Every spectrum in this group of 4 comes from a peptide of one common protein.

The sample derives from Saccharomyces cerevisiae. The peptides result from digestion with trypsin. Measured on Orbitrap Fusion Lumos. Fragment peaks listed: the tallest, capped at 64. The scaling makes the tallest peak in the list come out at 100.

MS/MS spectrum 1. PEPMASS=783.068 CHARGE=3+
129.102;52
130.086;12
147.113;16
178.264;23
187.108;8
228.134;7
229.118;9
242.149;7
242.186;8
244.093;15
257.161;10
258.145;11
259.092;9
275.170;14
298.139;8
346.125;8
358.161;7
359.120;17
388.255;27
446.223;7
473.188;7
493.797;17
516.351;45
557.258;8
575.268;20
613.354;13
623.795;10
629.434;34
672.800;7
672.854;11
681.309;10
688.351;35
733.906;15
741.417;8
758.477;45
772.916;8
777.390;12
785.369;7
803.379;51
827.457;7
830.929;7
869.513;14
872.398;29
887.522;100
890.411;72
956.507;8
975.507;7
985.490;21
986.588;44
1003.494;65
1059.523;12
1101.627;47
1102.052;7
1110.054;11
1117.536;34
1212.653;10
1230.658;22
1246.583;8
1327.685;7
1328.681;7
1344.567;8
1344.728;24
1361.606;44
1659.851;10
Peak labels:
* 147.113 = y(1)+
* 275.170 = y(2)+
* 388.255 = y(3)+
* 516.351 = y(4)+
* 629.434 = y(5)+
* 758.477 = y(6)+
* 887.522 = y(7)+
* 986.588 = y(8)+
* 493.797 = y(8)++
* 1230.658 = y(10)+
* 672.854 = y(11)++
* 772.916 = y(13)++
* 1659.851 = y(14)+
* 1059.523 = y(18)++
* 1110.054 = y(19)++
* 446.223 = b(4)+
* 575.268 = b(5)+
* 688.351 = b(6)+
* 803.379 = b(7)+
* 890.411 = b(8)+
* 1003.494 = b(9)+
* 1117.536 = b(10)+
* 1246.583 = b(11)+
* 623.795 = b(11)++
* 1361.606 = b(12)+
* 681.309 = b(12)++
* 129.102 = y(1)-H2O+
* 130.086 = y(1)-NH3+
* 257.161 = y(2)-H2O+
* 258.145 = y(2)-NH3+
* 869.513 = y(7)-H2O+
* 1212.653 = y(10)-H2O+
* 1327.685 = y(11)-NH3+
* 557.258 = b(5)-H2O+
* 785.369 = b(7)-H2O+
* 872.398 = b(8)-H2O+
* 985.490 = b(9)-H2O+
* 672.800 = b(12)-NH3++
* 975.507 = a(9)+
* 777.390 = parent-NH3+++
* 228.134 = int LN
* 229.118 = int ID
* 242.149 = int LQ
* 242.186 = int IK
* 244.093 = int NE
* 259.092 = int EE
* 346.125 = int SEE
* 358.161 = int EID
* 359.120 = int NED
* 473.188 = int EDVE
* 1328.681 = y(11)-NH3+ isotope
Matches:
1. KTSEEIDSLNEDVEEIKLQK	confident

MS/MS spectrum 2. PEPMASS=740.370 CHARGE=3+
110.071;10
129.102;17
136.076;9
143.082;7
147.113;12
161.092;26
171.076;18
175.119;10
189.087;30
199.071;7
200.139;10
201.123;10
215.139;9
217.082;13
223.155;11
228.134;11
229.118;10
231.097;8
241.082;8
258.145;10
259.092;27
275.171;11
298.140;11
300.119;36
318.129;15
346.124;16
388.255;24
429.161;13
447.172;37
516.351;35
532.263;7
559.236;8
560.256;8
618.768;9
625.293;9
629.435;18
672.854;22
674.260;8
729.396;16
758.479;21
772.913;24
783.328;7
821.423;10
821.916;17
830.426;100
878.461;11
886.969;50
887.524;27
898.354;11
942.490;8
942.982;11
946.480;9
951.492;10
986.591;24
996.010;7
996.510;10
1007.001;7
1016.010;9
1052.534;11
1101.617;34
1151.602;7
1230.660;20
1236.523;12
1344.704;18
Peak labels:
* 147.113 = y(1)+
* 275.171 = y(2)+
* 388.255 = y(3)+
* 516.351 = y(4)+
* 629.435 = y(5)+
* 758.479 = y(6)+
* 887.524 = y(7)+
* 986.591 = y(8)+
* 1101.617 = y(9)+
* 1230.660 = y(10)+
* 1344.704 = y(11)+
* 672.854 = y(11)++
* 729.396 = y(12)++
* 772.913 = y(13)++
* 830.426 = y(14)++
* 886.969 = y(15)++
* 951.492 = y(16)++
* 1016.010 = y(17)++
* 189.087 = b(2)+
* 318.129 = b(3)+
* 447.172 = b(4)+
* 560.256 = b(5)+
* 129.102 = y(1)-H2O+
* 258.145 = y(2)-NH3+
* 821.423 = y(14)-H2O++
* 821.916 = y(14)-NH3++
* 878.461 = y(15)-NH3++
* 942.490 = y(16)-H2O++
* 942.982 = y(16)-NH3++
* 1007.001 = y(17)-H2O++
* 171.076 = b(2)-H2O+
* 300.119 = b(3)-H2O+
* 429.161 = b(4)-H2O+
* 161.092 = a(2)+
* 532.263 = a(5)+
* 199.071 = int SE-H2O
* 200.139 = int LN-CO
* 201.123 = int SL
* 217.082 = int SE
* 228.134 = int LN
* 229.118 = int ID
* 231.097 = int EE-CO
* 241.082 = int EE-H2O
* 259.092 = int EE
* 346.124 = int SEE
Matches:
1. TSEEIDSLNEDVEEIKLQK	confident

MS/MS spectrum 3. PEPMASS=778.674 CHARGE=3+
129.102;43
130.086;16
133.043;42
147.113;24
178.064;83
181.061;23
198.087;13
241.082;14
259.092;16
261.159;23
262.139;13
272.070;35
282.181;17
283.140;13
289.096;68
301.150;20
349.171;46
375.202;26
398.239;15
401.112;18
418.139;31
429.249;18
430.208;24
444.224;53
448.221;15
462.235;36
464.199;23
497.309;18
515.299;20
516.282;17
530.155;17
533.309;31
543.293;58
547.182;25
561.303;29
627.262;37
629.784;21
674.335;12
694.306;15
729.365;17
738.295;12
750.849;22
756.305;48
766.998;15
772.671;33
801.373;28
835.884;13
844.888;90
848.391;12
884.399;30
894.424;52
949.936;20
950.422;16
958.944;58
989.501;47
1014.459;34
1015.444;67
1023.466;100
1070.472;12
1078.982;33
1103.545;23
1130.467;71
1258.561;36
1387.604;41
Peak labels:
* 147.113 = y(1)+
* 262.139 = y(2)+
* 349.171 = y(3)+
* 464.199 = y(4)+
* 627.262 = y(5)+
* 756.305 = y(6)+
* 884.399 = y(7)+
* 1015.444 = y(8)+
* 1130.467 = y(9)+
* 1258.561 = y(10)+
* 629.784 = y(10)++
* 1387.604 = y(11)+
* 694.306 = y(11)++
* 750.849 = y(12)++
* 801.373 = y(13)++
* 844.888 = y(14)++
* 894.424 = y(15)++
* 958.944 = y(16)++
* 1023.466 = y(17)++
* 289.096 = b(2)+
* 418.139 = b(3)+
* 547.182 = b(4)+
* 129.102 = y(1)-H2O+
* 130.086 = y(1)-NH3+
* 738.295 = y(6)-H2O+
* 835.884 = y(14)-H2O++
* 949.936 = y(16)-H2O++
* 950.422 = y(16)-NH3++
* 1014.459 = y(17)-H2O++
* 1078.982 = y(18)-NH3++
* 272.070 = b(2)-NH3+
* 401.112 = b(3)-NH3+
* 530.155 = b(4)-NH3+
* 133.043 = a(1)+
* 772.671 = parent-H2O+++
* 241.082 = int EE-H2O
* 259.092 = int EE
Matches:
1. C[+57.0215]QEEVSTIEKDMKEYDSDK	confident

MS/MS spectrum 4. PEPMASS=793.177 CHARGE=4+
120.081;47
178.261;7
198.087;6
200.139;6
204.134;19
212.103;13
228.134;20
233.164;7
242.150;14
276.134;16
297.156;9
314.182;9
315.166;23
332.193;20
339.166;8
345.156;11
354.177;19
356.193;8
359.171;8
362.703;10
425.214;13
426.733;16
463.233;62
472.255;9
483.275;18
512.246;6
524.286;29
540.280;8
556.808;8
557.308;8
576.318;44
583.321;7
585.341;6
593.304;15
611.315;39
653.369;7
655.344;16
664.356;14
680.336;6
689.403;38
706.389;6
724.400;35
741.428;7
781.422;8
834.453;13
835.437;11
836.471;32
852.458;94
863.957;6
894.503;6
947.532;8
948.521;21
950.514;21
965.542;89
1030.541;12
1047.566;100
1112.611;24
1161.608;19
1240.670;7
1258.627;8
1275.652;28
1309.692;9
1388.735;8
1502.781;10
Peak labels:
* 204.134 = y(2)+
* 332.193 = y(3)+
* 463.233 = y(4)+
* 576.318 = y(5)+
* 689.403 = y(6)+
* 836.471 = y(7)+
* 950.514 = y(8)+
* 1047.566 = y(9)+
* 524.286 = y(9)++
* 1161.608 = y(10)+
* 1275.652 = y(11)+
* 1388.735 = y(12)+
* 1502.781 = y(13)+
* 297.156 = b(3)+
* 425.214 = b(4)+
* 512.246 = b(5)+
* 611.315 = b(6)+
* 724.400 = b(7)+
* 852.458 = b(8)+
* 965.542 = b(9)+
* 1112.611 = b(10)+
* 1240.670 = b(11)+
* 314.182 = y(3)-H2O+
* 315.166 = y(3)-NH3+
* 1030.541 = y(9)-NH3+
* 1258.627 = y(11)-NH3+
* 863.957 = y(15)-NH3++
* 593.304 = b(6)-H2O+
* 706.389 = b(7)-H2O+
* 834.453 = b(8)-H2O+
* 835.437 = b(8)-NH3+
* 947.532 = b(9)-H2O+
* 948.521 = b(9)-NH3+
* 1309.692 = b(12)-H2O+
* 583.321 = a(6)+
* 200.139 = int VQ-CO
* 212.103 = int NP
* 228.134 = int VQ
* 242.150 = int LQ
* 276.134 = int FQ
* 354.177 = int PQQ
* 356.193 = int QLN
* 359.171 = int PNF
* 472.255 = int PNFL
* 540.280 = int PQQSV
* 585.341 = int PNFLI
* 120.081 = imm. F
Matches:
1. APQQSVLQLFQSVQLNINNPNFLIMQGK	fairly confident

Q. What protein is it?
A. Structural maintenance of chromosomes protein 2 (SMC2, P38989).

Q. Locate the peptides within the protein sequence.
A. APQQSVLQLFQSVQLNINNPNFLIMQGK (122-149), KTSEEIDSLNEDVEEIKLQK (269-288), TSEEIDSLNEDVEEIKLQK (270-288), CQEEVSTIEKDMKEYDSDK (771-789).

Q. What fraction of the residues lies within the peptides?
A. covered=67; length=1170 residues; coverage=6%